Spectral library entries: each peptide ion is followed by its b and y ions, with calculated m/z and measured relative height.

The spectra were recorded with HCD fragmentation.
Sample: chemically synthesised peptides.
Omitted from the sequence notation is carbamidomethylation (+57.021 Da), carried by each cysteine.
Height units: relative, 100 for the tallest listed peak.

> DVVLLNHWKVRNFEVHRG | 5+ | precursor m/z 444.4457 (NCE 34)
mz[185.1033]=8 y3^2
mz[215.1026]=54 b2
mz[232.1404]=5 y2
mz[234.6375]=11 y4^2
mz[314.1711]=6 b3
mz[369.1993]=25 y3
mz[468.2677]=24 y4
mz[476.5934]=5 y11^3
mz[507.7650]=14 y8^2
mz[522.2797]=89 y12^3
mz[557.2993]=33 y9^2
mz[560.2939]=68 y13^3
mz[597.3104]=7 y5
mz[597.9886]=100 y14^3
mz[621.3467]=67 y10^2
mz[635.6833]=83 y15^3
mz[714.3864]=92 y11^2
mz[744.3787]=4 y6
mz[782.9158]=30 y12^2
mz[839.9373]=26 y13^2
mz[858.4217]=5 y7
mz[896.4793]=4 y14^2

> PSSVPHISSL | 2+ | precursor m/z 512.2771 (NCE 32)
mz[110.0706]=14 H immonium
mz[132.1019]=8 y1
mz[185.0921]=31 b2
mz[219.1339]=10 y2
mz[272.1241]=9 b3
mz[303.1557]=70 b6^2
mz[306.1660]=8 y3
mz[359.6978]=17 b7^2
mz[371.1925]=10 b4
mz[403.2138]=32 b8^2
mz[468.2453]=10 b5
mz[556.3090]=13 y5
mz[605.3042]=38 b6
mz[653.3617]=100 y6
mz[752.4301]=10 y7
mz[839.4622]=12 y8
mz[926.4942]=42 y9

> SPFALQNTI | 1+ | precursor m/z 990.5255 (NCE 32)
mz[185.0921]=10 b2
mz[233.1496]=8 y2
mz[332.1605]=54 b3
mz[403.1976]=100 b4
mz[475.2511]=6 y4
mz[516.2817]=38 b5
mz[644.3402]=16 b6

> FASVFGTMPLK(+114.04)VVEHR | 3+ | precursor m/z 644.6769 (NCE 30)
mz[175.1190]=19 y1
mz[219.1128]=63 b2
mz[306.1448]=55 b3
mz[312.1779]=22 y2
mz[405.2133]=5 b4
mz[441.2205]=19 y3
mz[540.2889]=22 y4
mz[546.3196]=100 y8^2
mz[611.8399]=26 y9^2
mz[639.3573]=30 y5
mz[662.3637]=15 y10^2
mz[690.8745]=59 y11^2
mz[764.4086]=98 y12^2
mz[813.9429]=15 y13^2
mz[857.4589]=33 y14^2
mz[881.4952]=16 y6
mz[1091.6320]=82 y8
mz[1222.6725]=8 y9

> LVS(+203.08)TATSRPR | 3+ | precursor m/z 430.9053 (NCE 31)
mz[175.1190]=22 y1
mz[213.1598]=100 b2
mz[272.1717]=45 y2
mz[308.6799]=5 y5^2
mz[344.1985]=15 y6^2
mz[394.7223]=35 y7^2
mz[428.2728]=5 y3
mz[515.3049]=17 y4
mz[616.3525]=38 y5
mz[687.3896]=54 y6
mz[788.4373]=37 y7

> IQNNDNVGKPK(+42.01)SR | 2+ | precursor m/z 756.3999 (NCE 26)
mz[175.1190]=4 y1
mz[242.1499]=16 b2
mz[356.1928]=3 b3
mz[529.3093]=100 y4
mz[585.2627]=12 b5
mz[635.8286]=46 y11^2
mz[657.4042]=6 y5
mz[699.8578]=11 y12^2
mz[714.4257]=43 y6
mz[798.3741]=18 b7
mz[813.4941]=5 y7
mz[927.5370]=19 y8
mz[983.4905]=13 b9
mz[1042.5640]=6 y9
mz[1156.6069]=12 y10
mz[1270.6498]=19 y11